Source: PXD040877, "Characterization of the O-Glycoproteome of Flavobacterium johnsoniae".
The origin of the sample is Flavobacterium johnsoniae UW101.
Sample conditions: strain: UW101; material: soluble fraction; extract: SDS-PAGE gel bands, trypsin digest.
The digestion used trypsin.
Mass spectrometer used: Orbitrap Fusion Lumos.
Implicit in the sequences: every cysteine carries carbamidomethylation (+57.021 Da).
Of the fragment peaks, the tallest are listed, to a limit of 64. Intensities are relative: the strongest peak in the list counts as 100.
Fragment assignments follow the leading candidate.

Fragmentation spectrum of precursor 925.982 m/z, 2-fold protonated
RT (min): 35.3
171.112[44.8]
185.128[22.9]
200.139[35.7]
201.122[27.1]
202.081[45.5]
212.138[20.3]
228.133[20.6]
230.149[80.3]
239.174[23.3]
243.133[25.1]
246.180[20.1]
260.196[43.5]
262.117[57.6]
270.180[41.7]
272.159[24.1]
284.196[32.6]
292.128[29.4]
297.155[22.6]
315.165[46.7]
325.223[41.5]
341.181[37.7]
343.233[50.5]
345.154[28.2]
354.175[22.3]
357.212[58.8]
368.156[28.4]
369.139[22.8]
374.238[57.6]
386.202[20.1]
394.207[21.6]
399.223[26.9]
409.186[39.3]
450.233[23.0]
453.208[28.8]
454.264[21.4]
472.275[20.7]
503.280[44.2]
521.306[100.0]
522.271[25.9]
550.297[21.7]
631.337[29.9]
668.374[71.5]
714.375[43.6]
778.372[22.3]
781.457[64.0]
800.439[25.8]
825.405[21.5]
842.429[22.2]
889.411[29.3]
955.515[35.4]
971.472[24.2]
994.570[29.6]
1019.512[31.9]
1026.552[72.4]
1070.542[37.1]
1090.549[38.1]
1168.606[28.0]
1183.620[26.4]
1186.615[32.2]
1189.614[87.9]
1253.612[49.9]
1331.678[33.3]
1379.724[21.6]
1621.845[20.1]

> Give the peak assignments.
246.180 -> y2+ +VK | 503.280 -> y5+ +GAE | 631.337 -> y6+ +Q | 778.372 -> y7+ +M[+15.9949] | 1019.512 -> y9+ +LQ | 1090.549 -> y10+ +A | 1253.612 -> y11+ +Y | 171.112 -> b2+ +VA | 284.196 -> b3+ +L | 357.212 -> y3-H2O+ | 714.375 -> y7-CH4SO+ | 842.429 -> y8-CH4SO+ | 889.411 -> y8-NH3+ | 955.515 -> y9-CH4SO+ | 1026.552 -> y10-CH4SO+ | 1189.614 -> y11-CH4SO+

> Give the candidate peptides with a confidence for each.
VALSNIYALQM[+15.9949]QGAEVK - 99%
Probably co-isolated: TKLEEQQNVLFFNIK, 2+, precursor 925.99. Ions: 230.149 -> b2+ | 260.196 -> y2+ | 343.233 -> b3+ | 374.238 -> y3+ | 472.275 -> b4+ | 521.306 -> y4+ | 668.374 -> y5+ | 781.457 -> y6+ | 971.472 -> b8+ | 994.570 -> y8+ | 1070.542 -> b9+ | 1183.620 -> b10+ | 1379.724 -> y11+ | 1621.845 -> y13+